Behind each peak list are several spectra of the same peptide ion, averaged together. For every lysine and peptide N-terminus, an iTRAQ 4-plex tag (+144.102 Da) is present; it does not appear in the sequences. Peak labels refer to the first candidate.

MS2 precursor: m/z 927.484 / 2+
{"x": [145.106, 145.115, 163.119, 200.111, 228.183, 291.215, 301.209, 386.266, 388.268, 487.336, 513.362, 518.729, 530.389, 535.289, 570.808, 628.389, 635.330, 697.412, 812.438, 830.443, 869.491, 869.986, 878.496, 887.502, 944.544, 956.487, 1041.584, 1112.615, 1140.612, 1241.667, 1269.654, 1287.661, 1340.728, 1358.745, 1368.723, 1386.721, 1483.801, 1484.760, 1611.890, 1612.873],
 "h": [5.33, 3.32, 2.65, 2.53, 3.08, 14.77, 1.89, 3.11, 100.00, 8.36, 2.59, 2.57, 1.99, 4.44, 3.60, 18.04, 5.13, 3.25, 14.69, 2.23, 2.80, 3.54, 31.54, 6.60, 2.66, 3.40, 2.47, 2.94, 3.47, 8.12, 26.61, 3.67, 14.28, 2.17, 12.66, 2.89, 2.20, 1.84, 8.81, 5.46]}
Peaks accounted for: y1 +K 291.215; y2 +P 388.268; y3 +V 487.336; y8 944.544; b1 +R 301.209; b3 +LV 513.362; b4 +D 628.389; b5-H3PO4 697.412; b6-H3PO4 812.438; b8-H3PO4 956.487; b8-H2O(2+) 518.729; b9-H3PO4(2+) 535.289; b10-H3PO4 1140.612; b10-H3PO4(2+) 570.808; b11-H3PO4 1269.654; b11-H3PO4(2+) 635.330; b12-H3PO4 1368.723; precursor-H3PO4(2+) 878.496; intact tag 145.106
First choice: RLVDS[Phospho]DGSLAEVPK
Confidence: 0.55
Other candidates: RLVDSDGS[Phospho]LAEVPK - 0.40
The peaks do not settle the modification site.
Source protein: Metalloreductase STEAP3 (Steap3, Q8CI59)
Residues: 13-26
Species: Mus musculus

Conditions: The origin of the sample is Mus musculus. Method used for fragmentation: HCD.